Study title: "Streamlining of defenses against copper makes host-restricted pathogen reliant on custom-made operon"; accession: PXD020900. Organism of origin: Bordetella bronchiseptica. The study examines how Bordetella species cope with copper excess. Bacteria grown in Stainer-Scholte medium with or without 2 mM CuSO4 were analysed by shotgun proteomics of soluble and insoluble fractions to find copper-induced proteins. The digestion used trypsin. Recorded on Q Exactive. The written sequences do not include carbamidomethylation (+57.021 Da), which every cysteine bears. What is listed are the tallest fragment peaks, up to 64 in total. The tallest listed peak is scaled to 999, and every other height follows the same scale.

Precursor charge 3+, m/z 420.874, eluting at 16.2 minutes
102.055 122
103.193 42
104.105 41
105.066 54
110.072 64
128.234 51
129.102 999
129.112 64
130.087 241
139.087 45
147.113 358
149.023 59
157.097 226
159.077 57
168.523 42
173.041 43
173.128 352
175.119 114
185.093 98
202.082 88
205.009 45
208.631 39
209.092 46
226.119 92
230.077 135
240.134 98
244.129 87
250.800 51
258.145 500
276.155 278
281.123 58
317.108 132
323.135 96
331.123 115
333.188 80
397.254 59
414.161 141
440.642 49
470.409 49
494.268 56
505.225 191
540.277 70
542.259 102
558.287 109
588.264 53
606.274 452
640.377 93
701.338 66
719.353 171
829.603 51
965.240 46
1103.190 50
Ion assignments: {"imm. E": 102.055, "y1-H2O": 129.102, "y1-NH3": 130.087, "y1": 147.113, "a2": 157.097, "internal TG": 159.077, "b2": 185.093, "internal SN": 202.082, "internal ND": 230.077, "internal DK": 244.129, "y2-H2O": 258.145, "y2": 276.155, "b3-H2O": 281.123, "internal SND": 317.108, "internal TGGD": 331.123, "b4": 414.161, "y5": 505.225, "b5": 542.259, "y6-H2O": 588.264, "y6": 606.274, "y7-H2O": 701.338, "y7": 719.353}
Plausible peptides:
1. PSNDKLTGGDEK | near certain
PTMs: none
Formula: C51H85N15O22
Cleavages seen: 7 of 11
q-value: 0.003
From protein: N-acetyltransferase YedL (L490_3623, A0ABR4RMM7)
Precursor neutral mass: 1259.600 Da
Order not fixed by the main ion series: P1-S2, N3-D4, G8-D10